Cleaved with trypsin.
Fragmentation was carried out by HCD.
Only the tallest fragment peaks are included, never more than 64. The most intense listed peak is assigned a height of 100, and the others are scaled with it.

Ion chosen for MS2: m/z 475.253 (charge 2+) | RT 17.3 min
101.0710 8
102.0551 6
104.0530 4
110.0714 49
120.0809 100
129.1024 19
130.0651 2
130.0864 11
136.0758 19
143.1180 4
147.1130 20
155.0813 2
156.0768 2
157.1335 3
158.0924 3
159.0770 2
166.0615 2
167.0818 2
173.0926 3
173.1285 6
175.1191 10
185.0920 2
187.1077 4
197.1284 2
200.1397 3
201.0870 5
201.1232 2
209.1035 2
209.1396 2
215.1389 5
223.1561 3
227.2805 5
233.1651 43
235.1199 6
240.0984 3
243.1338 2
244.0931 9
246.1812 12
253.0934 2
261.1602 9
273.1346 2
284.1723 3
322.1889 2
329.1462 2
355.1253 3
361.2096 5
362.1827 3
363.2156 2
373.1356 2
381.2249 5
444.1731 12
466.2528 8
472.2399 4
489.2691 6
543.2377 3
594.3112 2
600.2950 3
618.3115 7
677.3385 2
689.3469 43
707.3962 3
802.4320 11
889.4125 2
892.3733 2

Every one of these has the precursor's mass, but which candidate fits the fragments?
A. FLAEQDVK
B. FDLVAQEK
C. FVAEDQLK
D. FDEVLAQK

Candidate A. How many b and y ions match? 8 for A, 2 for B, 2 for C and 2 for D.

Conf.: very high
Fragment assignments: imm(Q) at 101.0710 | imm(E) at 102.0551 | imm(F) at 120.0809 | y1-H2O at 129.1024 | y1-NH3 at 130.0864 | y1 at 147.1130 | internal AE-CO at 173.0926 | internal AE at 201.0870 | a2 at 233.1651 | internal QD at 244.0931 | y2 at 246.1812 | b2 at 261.1602 | internal AEQ at 329.1462 | internal EQD-H2O at 355.1253 | y3 at 361.2096 | internal EQD at 373.1356 | internal AEQD at 444.1731 | p-H2O++ at 466.2528 | y4-NH3 at 472.2399 | y4 at 489.2691 | y5-H2O at 600.2950 | y5 at 618.3115 | y6 at 689.3469 | y7 at 802.4320